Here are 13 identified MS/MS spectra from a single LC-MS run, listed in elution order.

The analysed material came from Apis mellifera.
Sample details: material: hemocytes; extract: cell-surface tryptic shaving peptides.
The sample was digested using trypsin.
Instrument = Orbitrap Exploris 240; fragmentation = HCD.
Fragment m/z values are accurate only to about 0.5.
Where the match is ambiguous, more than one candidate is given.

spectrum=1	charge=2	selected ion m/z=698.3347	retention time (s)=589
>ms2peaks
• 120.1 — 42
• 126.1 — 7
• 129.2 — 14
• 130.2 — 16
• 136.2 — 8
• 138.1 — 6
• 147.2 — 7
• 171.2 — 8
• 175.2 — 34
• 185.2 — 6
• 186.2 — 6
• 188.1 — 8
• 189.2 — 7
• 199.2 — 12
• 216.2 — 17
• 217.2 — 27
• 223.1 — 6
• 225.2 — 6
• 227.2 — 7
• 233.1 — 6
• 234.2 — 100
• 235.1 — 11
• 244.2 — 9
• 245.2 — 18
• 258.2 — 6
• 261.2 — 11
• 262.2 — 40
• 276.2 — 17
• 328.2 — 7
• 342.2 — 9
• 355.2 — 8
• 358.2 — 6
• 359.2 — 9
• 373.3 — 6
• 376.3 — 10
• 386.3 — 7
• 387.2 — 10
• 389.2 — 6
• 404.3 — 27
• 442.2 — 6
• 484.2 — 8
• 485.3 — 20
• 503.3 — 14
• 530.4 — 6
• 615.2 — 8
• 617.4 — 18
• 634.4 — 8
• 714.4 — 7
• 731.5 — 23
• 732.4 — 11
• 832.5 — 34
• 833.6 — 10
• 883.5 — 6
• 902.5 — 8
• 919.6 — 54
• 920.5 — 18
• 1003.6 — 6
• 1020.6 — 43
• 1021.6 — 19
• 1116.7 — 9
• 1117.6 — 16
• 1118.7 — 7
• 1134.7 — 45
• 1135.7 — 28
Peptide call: NFNTSTNNVQTR, confident, 99%
Chemical formula: C56H90N20O22
Protein match: Transcription initiation factor TFIID subunit 6 (409735, A0A7M7MRQ9)
Location: 334-345
Taxon: Apis mellifera
Neutral mass: 1394.655 Da
Stretches of unproven order: N1-F2
Peak assignments: 120.1 Imm-F, 175.2 y1, 234.2 a2, 244.2 b2-18, 245.2 b2-17, 258.2 y2-18, 262.2 b2, 276.2 y2, 358.2 b3-18, 359.2 b3-17, 376.3 b3, 386.3 y3-18, 387.2 y3-17, 404.3 y3, 485.3 y4-18, 503.3 y4, 617.4 y5, 714.4 y6-17, 731.5 y6, 732.4 y6 isotope, 832.5 y7, 833.6 y7 isotope, 902.5 y8-17, 919.6 y8, 920.5 y8 isotope, 1003.6 y9-17, 1020.6 y9, 1021.6 y9 isotope, 1116.7 y10-18, 1117.6 y10-17, 1118.7 y10-17 isotope, 1134.7 y10, 1135.7 y10 isotope

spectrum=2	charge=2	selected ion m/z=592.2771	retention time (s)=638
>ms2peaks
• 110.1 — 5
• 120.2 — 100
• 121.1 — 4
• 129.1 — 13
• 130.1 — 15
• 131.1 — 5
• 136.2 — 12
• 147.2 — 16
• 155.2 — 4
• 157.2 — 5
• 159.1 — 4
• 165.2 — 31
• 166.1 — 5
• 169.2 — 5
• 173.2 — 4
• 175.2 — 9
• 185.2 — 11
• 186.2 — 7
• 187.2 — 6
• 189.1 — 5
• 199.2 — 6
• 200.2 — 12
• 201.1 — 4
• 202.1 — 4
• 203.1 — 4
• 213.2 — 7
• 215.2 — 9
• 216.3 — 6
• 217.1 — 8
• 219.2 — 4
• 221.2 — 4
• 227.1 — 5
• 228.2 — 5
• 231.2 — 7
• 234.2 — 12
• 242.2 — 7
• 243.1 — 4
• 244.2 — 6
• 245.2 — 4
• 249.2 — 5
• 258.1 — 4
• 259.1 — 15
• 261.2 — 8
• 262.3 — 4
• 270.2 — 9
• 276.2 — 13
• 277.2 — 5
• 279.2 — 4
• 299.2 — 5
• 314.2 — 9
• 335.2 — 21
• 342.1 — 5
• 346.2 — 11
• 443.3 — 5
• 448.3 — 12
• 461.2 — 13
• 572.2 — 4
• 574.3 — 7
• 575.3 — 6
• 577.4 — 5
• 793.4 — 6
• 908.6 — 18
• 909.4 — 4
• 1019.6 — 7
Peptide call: FQDSEEITSK, confident, 99%
Chemical formula: C50H78N12O21
Protein match: Uncharacterized protein LOC411058 (LOC411058, A0A7M7L544)
Location: 591-600
Taxon: Apis mellifera
Neutral mass: 1182.540 Da
Stretches of unproven order: F1-Q2, S4-E5
Peak assignments: 129.1 y1-18, 130.1 y1-17, 147.2 y1, 234.2 y2, 258.1 b2-18, 259.1 b2-17, 276.2 b2, 335.2 y3, 448.3 y4, 461.2 b4-17, 577.4 y5, 793.4 y7, 908.6 y8

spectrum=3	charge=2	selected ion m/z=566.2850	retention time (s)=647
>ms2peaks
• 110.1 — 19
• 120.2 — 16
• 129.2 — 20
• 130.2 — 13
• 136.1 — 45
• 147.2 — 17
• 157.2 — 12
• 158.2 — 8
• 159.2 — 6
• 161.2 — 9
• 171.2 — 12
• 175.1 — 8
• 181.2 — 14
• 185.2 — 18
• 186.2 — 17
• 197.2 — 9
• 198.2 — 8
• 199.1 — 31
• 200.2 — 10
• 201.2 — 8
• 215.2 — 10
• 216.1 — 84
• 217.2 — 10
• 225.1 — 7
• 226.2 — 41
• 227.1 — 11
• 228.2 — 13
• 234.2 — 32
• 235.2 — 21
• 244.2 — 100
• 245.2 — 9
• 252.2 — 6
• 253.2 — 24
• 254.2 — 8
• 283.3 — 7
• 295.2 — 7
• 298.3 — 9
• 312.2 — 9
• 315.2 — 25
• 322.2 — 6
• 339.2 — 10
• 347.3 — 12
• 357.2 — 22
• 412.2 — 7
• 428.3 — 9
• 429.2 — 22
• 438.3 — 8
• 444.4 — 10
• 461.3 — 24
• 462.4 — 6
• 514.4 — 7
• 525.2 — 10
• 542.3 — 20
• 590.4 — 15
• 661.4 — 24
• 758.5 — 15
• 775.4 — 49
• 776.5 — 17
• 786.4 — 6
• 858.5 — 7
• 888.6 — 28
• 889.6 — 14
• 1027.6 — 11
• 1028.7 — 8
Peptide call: NEINAENISK, confident, 99%
Chemical formula: C46H78N14O19
Protein match: Uncharacterized protein LOC727239 (LOC727239, A0A7M7ML58)
Location: 262-271
Taxon: Apis mellifera
Neutral mass: 1130.555 Da
Stretches of unproven order: N1-E2
Peak assignments: 129.2 y1-18, 147.2 y1, 216.1 a2, 226.2 b2-18, 234.2 y2, 244.2 b2, 322.2 y6-18^2+, 339.2 b3-18, 347.3 y3, 357.2 b3, 461.3 y4, 462.4 y4 isotope, 514.4 a5, 525.2 b5-17, 542.3 b5, 590.4 y5, 661.4 y6, 758.5 y7-17, 775.4 y7, 776.5 y7 isotope, 888.6 y8, 889.6 y8 isotope

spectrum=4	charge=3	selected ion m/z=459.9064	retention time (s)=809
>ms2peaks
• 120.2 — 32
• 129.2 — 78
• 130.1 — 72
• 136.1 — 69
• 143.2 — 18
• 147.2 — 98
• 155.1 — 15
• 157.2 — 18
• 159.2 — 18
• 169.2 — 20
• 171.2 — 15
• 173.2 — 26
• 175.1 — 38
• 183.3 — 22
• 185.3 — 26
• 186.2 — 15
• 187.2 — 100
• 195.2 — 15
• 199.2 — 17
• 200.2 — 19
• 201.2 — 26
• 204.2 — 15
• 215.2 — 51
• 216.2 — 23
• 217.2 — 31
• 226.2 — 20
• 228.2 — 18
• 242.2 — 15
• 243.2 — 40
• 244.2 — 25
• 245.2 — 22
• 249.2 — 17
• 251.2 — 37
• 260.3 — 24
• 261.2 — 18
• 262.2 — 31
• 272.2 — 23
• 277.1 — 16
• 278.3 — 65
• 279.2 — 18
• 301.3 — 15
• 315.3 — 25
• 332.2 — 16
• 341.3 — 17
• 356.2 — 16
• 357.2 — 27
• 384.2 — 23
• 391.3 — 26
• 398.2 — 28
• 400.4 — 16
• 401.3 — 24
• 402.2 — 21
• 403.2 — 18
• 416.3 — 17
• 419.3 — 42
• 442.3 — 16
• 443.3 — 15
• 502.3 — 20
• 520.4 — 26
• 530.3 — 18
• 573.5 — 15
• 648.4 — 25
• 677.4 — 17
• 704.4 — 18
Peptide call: KGESQTNIEIMK, confident, 99%
Chemical formula: C57H100N16O21S
Protein match: T-complex protein 1 subunit gamma (409296, A0A7M7R5A6)
Location: 252-263
Taxon: Apis mellifera
Neutral mass: 1376.697 Da
Stretches of unproven order: K1-E3, S4-Q5, T6-I8
Peak assignments: 129.2 y1-18, 147.2 y1, 169.2 b2-17, 278.3 y2, 315.3 b3, 384.2 b4-18, 391.3 y3, 520.4 y4, 530.3 b5

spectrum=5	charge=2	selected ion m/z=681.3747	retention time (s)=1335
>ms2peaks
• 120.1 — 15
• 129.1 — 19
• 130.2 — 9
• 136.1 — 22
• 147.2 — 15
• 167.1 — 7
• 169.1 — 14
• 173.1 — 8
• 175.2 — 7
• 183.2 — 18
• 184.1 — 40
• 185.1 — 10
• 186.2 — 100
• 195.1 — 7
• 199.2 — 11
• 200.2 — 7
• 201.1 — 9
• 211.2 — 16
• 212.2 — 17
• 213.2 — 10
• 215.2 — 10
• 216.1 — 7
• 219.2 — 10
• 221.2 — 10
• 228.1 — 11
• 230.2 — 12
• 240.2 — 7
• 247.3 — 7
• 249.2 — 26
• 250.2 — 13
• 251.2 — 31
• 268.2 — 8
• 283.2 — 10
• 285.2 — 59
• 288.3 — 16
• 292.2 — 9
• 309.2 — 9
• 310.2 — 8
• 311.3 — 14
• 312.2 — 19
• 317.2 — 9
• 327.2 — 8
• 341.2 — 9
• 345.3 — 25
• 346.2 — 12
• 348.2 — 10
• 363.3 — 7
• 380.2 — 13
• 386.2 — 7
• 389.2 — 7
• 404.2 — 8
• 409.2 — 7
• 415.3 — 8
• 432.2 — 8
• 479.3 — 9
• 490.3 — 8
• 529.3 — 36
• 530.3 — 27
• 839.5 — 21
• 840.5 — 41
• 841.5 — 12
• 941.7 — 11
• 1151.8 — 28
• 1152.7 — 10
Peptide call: NPPLTPNVPSPTK, confident, 99%
Chemical formula: C61H100N16O19
Protein match: Mitochondrial proton/calcium exchanger protein (551843, A0A7M7TFS3)
Location: 753-765
Taxon: Apis mellifera
Neutral mass: 1360.735 Da
Stretches of unproven order: N1-P2, L4-T5, P6-V8, P11-T12
Peak assignments: 129.1 y1-18, 147.2 y1, 184.1 a2, 195.1 b2-17, 212.2 b2, 230.2 y2-18, 292.2 b3-17, 309.2 b3, 327.2 y3-18, 345.3 y3, 404.2 b4-18, 415.3 y4-17, 432.2 y4, 529.3 y5, 839.5 y8

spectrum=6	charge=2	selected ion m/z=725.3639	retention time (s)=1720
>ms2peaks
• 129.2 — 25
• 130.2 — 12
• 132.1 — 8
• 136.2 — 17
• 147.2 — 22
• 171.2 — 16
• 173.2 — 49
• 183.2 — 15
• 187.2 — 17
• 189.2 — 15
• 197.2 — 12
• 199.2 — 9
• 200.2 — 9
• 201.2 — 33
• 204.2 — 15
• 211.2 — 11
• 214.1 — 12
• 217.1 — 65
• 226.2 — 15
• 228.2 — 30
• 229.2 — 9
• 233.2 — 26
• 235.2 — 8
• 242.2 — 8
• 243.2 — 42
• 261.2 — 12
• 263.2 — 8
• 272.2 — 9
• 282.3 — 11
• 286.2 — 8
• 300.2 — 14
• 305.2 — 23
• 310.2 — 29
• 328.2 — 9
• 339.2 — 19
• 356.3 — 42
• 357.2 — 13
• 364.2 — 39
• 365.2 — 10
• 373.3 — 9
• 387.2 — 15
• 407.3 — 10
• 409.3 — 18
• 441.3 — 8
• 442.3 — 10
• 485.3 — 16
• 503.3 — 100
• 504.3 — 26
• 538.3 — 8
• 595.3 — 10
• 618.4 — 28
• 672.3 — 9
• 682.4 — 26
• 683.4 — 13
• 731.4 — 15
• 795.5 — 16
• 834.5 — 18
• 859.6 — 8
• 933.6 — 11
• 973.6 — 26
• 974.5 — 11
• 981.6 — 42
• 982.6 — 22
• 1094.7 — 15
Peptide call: TDFINQIDPTTGK, confident, 99%
Chemical formula: C63H100N16O23
Protein match: receptor protein-tyrosine kinase (LOC413303, A0A7M7MLE0)
Location: 901-913
Taxon: Apis mellifera
Neutral mass: 1448.713 Da
Stretches of unproven order: T1-D2, P9-T10
Peak assignments: 129.2 y1-18, 147.2 y1, 187.2 y2-17, 199.2 b2-18, 204.2 y2, 217.1 b2, 305.2 y3, 364.2 b3, 365.2 b3 isotope, 485.3 y5-18, 503.3 y5, 504.3 y5 isotope, 618.4 y6, 731.4 y7, 859.6 y8, 973.6 y9, 974.5 y9 isotope

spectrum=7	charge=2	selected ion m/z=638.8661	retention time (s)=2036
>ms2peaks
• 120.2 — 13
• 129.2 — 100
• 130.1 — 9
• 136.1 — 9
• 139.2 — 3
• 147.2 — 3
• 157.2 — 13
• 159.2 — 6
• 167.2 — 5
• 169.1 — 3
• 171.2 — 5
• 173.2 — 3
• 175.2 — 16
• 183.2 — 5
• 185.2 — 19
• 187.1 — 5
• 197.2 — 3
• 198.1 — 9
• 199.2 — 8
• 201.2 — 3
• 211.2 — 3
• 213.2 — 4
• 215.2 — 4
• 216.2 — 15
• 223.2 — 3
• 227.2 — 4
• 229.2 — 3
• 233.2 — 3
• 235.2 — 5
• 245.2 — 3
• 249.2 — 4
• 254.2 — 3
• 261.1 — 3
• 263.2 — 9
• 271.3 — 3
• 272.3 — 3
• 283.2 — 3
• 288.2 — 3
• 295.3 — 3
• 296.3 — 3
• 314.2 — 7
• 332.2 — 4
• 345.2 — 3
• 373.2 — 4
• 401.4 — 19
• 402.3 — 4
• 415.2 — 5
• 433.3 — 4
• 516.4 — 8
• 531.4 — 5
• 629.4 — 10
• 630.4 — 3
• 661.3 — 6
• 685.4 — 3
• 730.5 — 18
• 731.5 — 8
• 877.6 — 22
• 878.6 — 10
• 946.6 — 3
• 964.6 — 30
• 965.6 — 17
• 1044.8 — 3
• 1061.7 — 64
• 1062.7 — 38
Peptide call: SKPSFTIDIIR, confident, 99%
Chemical formula: C58H97N15O17
Protein match: Complement component 1 Q subcomponent-binding protein, mitochondrial (413762, A0A7M7R724)
Location: 154-164
Taxon: Apis mellifera
Neutral mass: 1275.718 Da
Stretches of unproven order: S1-K2
Peak assignments: 120.2 Imm-F, 157.2 y1-18, 175.2 y1, 198.1 b2-18, 216.2 b2, 271.3 y2-17, 288.2 y2, 295.3 b3-18, 401.4 y3, 402.3 y3 isotope, 516.4 y4, 531.4 y9^2+, 629.4 y5, 730.5 y6, 731.5 y6 isotope, 877.6 y7, 878.6 y7 isotope, 946.6 y8-18, 964.6 y8, 965.6 y8 isotope, 1061.7 y9, 1062.7 y9 isotope

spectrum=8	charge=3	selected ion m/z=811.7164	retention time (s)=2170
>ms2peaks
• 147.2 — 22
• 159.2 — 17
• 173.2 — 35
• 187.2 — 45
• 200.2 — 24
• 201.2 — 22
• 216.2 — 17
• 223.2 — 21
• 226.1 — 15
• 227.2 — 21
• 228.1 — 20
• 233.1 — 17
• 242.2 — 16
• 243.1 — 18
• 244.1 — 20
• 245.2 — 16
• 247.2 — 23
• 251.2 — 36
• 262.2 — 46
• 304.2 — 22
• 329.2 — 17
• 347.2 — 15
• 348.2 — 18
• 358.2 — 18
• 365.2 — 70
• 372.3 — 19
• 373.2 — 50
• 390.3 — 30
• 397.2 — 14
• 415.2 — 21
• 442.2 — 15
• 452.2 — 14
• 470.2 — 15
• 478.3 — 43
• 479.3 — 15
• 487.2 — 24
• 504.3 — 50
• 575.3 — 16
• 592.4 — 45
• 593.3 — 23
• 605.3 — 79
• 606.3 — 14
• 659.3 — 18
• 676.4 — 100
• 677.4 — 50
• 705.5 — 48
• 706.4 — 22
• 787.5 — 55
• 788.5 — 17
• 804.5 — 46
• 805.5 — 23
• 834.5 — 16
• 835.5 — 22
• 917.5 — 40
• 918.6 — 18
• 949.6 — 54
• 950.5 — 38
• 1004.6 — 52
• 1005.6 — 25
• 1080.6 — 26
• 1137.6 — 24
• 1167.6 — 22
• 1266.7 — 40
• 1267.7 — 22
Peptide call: INHLNIEDMGEYSLQATNQDK, confident, 99%
Chemical formula: C102H161N29O38S
Protein match: receptor protein-tyrosine kinase (LOC413303, A0A7M7MLE0)
Location: 391-411
Taxon: Apis mellifera
Neutral mass: 2432.127 Da
Stretches of unproven order: I1-H3
Peak assignments: 147.2 y1, 200.2 a2, 262.2 y2, 347.2 b3-18, 348.2 b3-17, 365.2 b3, 372.3 y3-18, 373.2 y3-17, 390.3 y3, 478.3 b4, 479.3 b4 isotope, 504.3 y4, 592.4 b5, 593.3 b5 isotope, 605.3 y5, 606.3 y5 isotope, 659.3 y6-17, 676.4 y6, 705.5 b6, 706.4 b6 isotope, 787.5 y7-17, 788.5 y7-17 isotope, 804.5 y7, 805.5 y7 isotope, 834.5 b7, 917.5 y8, 918.6 y8 isotope, 949.6 b8, 950.5 b8 isotope, 1004.6 y9, 1005.6 y9 isotope, 1080.6 b9, 1137.6 b10, 1167.6 y10, 1266.7 b11, 1267.7 b11 isotope

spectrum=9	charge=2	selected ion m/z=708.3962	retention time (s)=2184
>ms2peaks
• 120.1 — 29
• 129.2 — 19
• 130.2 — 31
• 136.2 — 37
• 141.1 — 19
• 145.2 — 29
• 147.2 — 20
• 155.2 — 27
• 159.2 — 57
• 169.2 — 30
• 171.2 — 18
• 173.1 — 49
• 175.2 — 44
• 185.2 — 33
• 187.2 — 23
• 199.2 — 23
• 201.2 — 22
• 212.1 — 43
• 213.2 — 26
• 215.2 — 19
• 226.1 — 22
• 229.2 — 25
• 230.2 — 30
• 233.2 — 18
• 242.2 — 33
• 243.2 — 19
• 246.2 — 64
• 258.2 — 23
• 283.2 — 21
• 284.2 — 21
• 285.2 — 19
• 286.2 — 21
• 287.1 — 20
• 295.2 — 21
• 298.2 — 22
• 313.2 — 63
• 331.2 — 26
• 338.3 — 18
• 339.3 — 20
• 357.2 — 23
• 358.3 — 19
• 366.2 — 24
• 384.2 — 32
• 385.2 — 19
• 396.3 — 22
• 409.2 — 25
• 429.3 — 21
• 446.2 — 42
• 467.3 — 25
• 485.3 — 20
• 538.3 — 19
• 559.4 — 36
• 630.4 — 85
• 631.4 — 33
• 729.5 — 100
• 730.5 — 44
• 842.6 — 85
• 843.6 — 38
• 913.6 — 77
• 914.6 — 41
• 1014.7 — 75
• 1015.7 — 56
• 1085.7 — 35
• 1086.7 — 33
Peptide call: ATGTATALVAIAEAR, confident, 99%
Chemical formula: C60H106N18O21
Protein match: Stomatin-like protein 2, mitochondrial (LOC412323, A0A7M7R666)
Location: 264-278
Taxon: Apis mellifera
Neutral mass: 1414.778 Da
Stretches of unproven order: A1-T2, A12-E13
Peak assignments: 145.2 a2, 155.2 b2-18, 173.1 b2, 175.2 y1, 212.1 b3-18, 229.2 y2-17, 230.2 b3, 246.2 y2, 313.2 b4-18, 331.2 b4, 357.2 y3-18, 384.2 b5-18, 429.3 y4-17, 446.2 y4, 485.3 b6-18, 559.4 y5, 630.4 y6, 631.4 y6 isotope, 729.5 y7, 730.5 y7 isotope, 842.6 y8, 843.6 y8 isotope, 913.6 y9, 914.6 y9 isotope, 1014.7 y10, 1015.7 y10 isotope, 1085.7 y11

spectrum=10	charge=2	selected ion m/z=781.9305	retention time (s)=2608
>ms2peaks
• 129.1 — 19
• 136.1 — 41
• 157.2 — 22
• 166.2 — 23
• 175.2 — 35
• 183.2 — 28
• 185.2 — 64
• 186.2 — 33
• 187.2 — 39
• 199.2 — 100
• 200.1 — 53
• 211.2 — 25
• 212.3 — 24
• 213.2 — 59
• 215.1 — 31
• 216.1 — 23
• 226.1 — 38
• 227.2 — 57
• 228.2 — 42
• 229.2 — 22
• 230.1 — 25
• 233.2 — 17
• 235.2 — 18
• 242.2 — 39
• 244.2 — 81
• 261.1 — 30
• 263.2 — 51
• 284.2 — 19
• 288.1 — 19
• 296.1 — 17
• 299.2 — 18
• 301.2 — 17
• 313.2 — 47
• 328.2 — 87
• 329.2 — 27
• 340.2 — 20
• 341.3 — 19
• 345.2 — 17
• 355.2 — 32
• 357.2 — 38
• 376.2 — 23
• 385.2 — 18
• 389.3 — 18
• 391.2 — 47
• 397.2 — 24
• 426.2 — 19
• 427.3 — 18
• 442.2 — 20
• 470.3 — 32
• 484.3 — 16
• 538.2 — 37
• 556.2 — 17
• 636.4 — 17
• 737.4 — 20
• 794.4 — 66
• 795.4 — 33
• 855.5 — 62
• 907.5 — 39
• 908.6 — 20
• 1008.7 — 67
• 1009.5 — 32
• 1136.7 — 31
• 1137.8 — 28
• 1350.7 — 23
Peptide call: VLDVQTLGTSNFLR, confident, 99%
Chemical formula: C69H115N19O22
Protein match: Mitochondrial proton/calcium exchanger protein (551843, A0A7M7TFS3)
Location: 305-318
Taxon: Apis mellifera
Neutral mass: 1561.846 Da
Stretches of unproven order: V1-L2, S10-F12
Peak assignments: 157.2 y1-18, 175.2 y1, 185.2 a2, 213.2 b2, 288.1 y2, 328.2 b3, 427.3 b4, 538.2 b5-17, 636.4 y5, 737.4 y6, 794.4 y7, 795.4 y7 isotope, 907.5 y8, 908.6 y8 isotope, 1008.7 y9, 1009.5 y9 isotope, 1136.7 y10, 1137.8 y10 isotope, 1350.7 y12

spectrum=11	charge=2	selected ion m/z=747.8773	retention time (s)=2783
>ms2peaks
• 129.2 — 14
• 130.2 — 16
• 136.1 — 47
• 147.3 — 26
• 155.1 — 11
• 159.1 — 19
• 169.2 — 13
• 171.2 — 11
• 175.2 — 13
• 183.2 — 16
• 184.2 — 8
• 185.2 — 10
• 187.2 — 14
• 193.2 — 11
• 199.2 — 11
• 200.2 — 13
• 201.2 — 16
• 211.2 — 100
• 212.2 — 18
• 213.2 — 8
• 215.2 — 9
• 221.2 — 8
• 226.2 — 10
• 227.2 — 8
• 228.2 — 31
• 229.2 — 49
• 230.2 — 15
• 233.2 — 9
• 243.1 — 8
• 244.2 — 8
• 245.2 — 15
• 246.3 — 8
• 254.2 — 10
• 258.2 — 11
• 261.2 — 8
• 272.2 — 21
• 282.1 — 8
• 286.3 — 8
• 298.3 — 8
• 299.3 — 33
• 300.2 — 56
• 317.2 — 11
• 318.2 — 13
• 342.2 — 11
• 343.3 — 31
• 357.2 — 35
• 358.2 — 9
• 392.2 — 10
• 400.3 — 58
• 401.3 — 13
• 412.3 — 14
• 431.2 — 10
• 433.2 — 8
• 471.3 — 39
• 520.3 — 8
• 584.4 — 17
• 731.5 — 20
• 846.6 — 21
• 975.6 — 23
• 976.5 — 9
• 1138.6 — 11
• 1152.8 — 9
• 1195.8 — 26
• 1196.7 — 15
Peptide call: [Acetyl]-SVAGYEDFLAGPVK, confident, 99%
Chemical formula: C69H103N15O22
Protein match: Adenylyl cyclase-associated protein 1 isoform X1 (LOC410158, A0A7M7R415)
Location: 370-383
Taxon: Apis mellifera
Neutral mass: 1493.740 Da
Stretches of unproven order: S1-V2
Peak assignments: 129.2 y1-18, 130.2 b1 or y1-17, 136.1 Imm-Y, 147.3 y1, 201.2 a2, 211.2 b2-18, 228.2 y2-18, 229.2 b2, 246.3 y2, 272.2 a3, 282.1 b3-18, 300.2 b3, 343.3 y3, 357.2 b4, 358.2 b4 isotope, 400.3 y4, 401.3 y4 isotope, 471.3 y5, 520.3 b5, 584.4 y6, 731.5 y7, 846.6 y8, 975.6 y9, 976.5 y9 isotope, 1138.6 y10, 1195.8 y11, 1196.7 y11 isotope

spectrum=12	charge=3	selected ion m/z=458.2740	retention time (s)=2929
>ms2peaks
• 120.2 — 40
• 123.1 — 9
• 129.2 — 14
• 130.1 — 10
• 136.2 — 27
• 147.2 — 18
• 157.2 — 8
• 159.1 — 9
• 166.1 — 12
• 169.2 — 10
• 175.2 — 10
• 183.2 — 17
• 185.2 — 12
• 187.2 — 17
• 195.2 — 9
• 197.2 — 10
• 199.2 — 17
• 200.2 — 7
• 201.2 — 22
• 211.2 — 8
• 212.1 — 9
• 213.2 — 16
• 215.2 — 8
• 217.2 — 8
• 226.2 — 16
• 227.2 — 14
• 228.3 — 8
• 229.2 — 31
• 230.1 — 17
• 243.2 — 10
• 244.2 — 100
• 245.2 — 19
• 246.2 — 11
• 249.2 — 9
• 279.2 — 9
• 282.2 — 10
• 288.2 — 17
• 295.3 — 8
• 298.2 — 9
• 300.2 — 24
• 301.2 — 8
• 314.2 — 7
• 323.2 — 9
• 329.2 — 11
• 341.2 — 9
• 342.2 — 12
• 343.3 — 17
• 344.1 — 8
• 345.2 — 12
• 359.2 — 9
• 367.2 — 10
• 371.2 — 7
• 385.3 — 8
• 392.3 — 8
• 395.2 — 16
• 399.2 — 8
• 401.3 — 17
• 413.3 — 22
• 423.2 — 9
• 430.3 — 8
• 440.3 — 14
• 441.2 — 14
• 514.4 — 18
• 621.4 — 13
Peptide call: EVALILIYDVPK, confident, 99%
Chemical formula: C66H109N13O18
Protein match: Apolipophorins (LOC408961, A0A7M7SQ18)
Location: 2151-2162
Taxon: Apis mellifera
Neutral mass: 1371.800 Da
Stretches of unproven order: E1-V2, Y8-D9
Peak assignments: 129.2 y1-18, 136.2 Imm-Y, 147.2 y1, 201.2 a2, 211.2 b2-18, 226.2 y2-18, 229.2 b2, 244.2 y2, 282.2 b3-18, 300.2 b3, 343.3 y3, 413.3 b4, 440.3 y4-18, 621.4 y5

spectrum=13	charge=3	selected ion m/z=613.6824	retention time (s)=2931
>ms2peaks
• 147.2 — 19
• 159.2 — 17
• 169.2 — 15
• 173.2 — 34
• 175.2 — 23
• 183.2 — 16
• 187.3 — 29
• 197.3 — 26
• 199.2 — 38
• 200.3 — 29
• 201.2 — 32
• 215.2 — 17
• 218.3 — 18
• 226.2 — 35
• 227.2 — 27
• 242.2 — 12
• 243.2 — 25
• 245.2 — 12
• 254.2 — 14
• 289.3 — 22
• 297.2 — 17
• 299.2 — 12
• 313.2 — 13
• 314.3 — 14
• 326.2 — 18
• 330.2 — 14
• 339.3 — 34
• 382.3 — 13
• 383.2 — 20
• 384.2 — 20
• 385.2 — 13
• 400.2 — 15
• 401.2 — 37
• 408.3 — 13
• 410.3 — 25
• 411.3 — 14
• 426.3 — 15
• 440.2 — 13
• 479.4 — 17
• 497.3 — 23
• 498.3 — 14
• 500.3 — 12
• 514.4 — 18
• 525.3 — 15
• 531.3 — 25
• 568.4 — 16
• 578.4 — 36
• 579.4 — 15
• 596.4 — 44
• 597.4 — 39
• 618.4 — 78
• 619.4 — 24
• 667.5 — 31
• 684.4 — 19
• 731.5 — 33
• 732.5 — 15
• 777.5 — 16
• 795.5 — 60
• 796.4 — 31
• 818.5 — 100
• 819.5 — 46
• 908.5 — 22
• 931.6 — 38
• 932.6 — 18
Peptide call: APQLSVAQILSLSNQAAK, confident, 99%
Chemical formula: C80H139N23O26
Protein match: Inactive tyrosine-protein kinase 7 (LOC410685, A0A7M7GZA9)
Location: 925-942
Taxon: Apis mellifera
Neutral mass: 1838.025 Da
Stretches of unproven order: A1-P2, N14-Q15
Peak assignments: 147.2 y1, 169.2 b2, 218.3 y2, 289.3 y3, 297.2 b3, 382.3 a4, 400.2 y4-17, 410.3 b4, 479.4 b5-18, 497.3 b5, 531.3 y5, 568.4 a6, 596.4 b6, 618.4 y6, 619.4 y6 isotope, 667.5 b7, 731.5 y7, 732.5 y7 isotope, 777.5 b8-18, 795.5 b8, 796.4 b8 isotope, 818.5 y8, 819.5 y8 isotope, 908.5 b9, 931.6 y9, 932.6 y9 isotope